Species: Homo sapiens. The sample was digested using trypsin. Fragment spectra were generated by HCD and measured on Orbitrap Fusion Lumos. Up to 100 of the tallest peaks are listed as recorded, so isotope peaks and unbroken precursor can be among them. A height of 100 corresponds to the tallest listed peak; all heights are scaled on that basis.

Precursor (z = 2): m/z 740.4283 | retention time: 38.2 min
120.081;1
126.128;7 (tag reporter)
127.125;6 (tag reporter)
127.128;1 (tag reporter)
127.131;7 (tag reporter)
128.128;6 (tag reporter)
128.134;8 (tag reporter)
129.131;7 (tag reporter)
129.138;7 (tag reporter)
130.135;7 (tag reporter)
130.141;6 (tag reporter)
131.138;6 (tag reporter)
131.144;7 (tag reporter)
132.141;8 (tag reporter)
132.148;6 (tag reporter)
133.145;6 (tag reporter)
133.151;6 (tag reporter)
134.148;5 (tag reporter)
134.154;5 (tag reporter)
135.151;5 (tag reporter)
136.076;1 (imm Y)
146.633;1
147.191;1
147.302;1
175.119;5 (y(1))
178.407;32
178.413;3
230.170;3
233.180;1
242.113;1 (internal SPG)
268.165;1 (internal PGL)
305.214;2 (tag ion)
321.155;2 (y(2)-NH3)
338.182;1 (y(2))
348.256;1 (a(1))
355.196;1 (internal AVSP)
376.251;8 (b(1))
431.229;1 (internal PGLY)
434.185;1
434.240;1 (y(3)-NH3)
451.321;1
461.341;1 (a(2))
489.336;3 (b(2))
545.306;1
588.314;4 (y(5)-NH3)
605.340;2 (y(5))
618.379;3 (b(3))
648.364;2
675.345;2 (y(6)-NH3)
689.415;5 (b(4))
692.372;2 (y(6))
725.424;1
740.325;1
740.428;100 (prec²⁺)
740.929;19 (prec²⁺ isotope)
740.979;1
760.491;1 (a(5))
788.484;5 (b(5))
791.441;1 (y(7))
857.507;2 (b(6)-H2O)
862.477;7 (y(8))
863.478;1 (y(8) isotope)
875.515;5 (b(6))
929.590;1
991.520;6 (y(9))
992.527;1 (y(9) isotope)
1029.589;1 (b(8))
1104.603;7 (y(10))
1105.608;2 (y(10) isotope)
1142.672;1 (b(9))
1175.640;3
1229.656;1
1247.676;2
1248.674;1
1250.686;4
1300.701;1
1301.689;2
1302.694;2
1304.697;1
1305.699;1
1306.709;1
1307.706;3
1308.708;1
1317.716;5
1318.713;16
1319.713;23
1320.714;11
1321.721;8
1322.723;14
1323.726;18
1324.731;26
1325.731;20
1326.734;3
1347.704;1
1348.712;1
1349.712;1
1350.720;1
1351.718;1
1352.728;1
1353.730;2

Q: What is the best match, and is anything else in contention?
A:
1. (tmtpro)-AIEAVSPGLYR (confidence 99%)

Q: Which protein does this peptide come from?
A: Copper-transporting ATPase 1 (ATP7A, Q04656), residues 334 to 344.